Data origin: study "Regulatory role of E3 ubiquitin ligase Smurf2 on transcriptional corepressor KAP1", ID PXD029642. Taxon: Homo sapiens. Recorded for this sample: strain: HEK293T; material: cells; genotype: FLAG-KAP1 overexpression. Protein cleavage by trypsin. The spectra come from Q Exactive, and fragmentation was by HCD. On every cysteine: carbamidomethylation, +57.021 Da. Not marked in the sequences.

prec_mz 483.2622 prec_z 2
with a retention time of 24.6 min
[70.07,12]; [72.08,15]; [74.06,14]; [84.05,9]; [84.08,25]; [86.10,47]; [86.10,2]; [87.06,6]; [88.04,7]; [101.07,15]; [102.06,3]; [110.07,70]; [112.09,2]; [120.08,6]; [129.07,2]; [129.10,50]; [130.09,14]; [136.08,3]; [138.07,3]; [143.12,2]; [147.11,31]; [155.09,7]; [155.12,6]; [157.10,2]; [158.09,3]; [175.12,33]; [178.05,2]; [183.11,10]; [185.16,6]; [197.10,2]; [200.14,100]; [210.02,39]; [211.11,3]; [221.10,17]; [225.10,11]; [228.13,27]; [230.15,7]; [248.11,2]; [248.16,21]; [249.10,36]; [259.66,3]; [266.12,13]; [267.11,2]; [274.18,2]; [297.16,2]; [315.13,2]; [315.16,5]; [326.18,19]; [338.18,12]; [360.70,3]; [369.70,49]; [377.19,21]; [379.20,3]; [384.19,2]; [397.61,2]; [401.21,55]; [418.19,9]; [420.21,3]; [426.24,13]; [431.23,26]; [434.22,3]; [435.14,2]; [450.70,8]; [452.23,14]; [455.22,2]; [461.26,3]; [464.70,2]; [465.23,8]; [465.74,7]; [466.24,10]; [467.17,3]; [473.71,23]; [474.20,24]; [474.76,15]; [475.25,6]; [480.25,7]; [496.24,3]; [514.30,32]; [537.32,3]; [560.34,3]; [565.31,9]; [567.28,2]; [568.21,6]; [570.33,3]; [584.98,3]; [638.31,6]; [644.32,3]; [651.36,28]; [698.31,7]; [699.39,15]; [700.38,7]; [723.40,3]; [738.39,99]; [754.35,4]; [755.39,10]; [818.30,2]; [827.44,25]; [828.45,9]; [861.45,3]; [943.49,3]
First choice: NISHIPER (high)
Mods: none
Share of listed intensity explained: 50%
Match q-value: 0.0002
Protein: Zinc finger protein 627 (ZNF627, Q7L945)
Measured neutral mass: 964.510 Da
Fragment assignments: y1 (175.12), y3 (401.21), y4 (514.30), y5 (651.36), y5(2+) (326.18), y6 (738.39), y6(2+) (369.70), y7(2+) (426.24), b2 (228.13), b3 (315.16), b4 (452.23), b5 (565.31), y1-17 (158.09), y3-17 (384.19), y6-18(2+) (360.70), b2-17 (211.11), b3-18 (297.16), b4-18 (434.22), a1 (87.06), a2 (200.14), a5 (537.32), internal SH-28 (197.10), internal SH (225.10), internal ISH (338.18), immonium P (70.07), immonium E-18 (84.05), immonium L/I (86.10), immonium E (102.06), immonium H (110.07), immonium R-17 (112.09)